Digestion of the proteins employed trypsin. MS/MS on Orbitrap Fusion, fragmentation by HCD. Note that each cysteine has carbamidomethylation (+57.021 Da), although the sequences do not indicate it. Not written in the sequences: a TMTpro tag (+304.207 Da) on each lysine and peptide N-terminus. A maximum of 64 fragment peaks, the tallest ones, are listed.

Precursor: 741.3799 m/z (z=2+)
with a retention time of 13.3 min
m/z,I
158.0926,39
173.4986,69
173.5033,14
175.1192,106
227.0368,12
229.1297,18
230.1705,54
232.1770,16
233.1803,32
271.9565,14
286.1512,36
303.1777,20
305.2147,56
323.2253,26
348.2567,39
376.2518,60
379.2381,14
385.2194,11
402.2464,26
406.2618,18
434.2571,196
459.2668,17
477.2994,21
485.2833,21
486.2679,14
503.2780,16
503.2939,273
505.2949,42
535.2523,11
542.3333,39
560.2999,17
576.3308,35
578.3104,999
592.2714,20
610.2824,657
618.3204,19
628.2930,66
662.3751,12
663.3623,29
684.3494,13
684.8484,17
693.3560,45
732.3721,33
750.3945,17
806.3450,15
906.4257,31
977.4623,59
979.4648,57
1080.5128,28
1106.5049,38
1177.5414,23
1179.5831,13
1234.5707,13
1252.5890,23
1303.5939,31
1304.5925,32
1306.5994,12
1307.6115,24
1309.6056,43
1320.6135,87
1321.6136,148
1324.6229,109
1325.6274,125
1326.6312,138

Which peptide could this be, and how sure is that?
AEASSNDTVGAR
Est. probability: 0.99

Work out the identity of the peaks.
y5 503.2939
y1 175.1192
b1 376.2518
y10 977.4623
b7 979.4648
whole tag 305.2147
b2 505.2949
y1-NH3 158.0926
a1 348.2567
y11 1106.5049
y3-NH3 286.1512
b3 576.3308
y9 906.4257
b4 663.3623
b8 1080.5128
y4 402.2464
a2 477.2994
y5-H2O 485.2833
y3 303.1777
y6 618.3204
y2-NH3 229.1297
b5 750.3945
y5-NH3 486.2679
b9 1179.5831
y4-NH3 385.2194

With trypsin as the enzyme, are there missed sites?
It has none.

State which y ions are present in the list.
y1, y3, y4, y5, y6, y9, y10 and y11.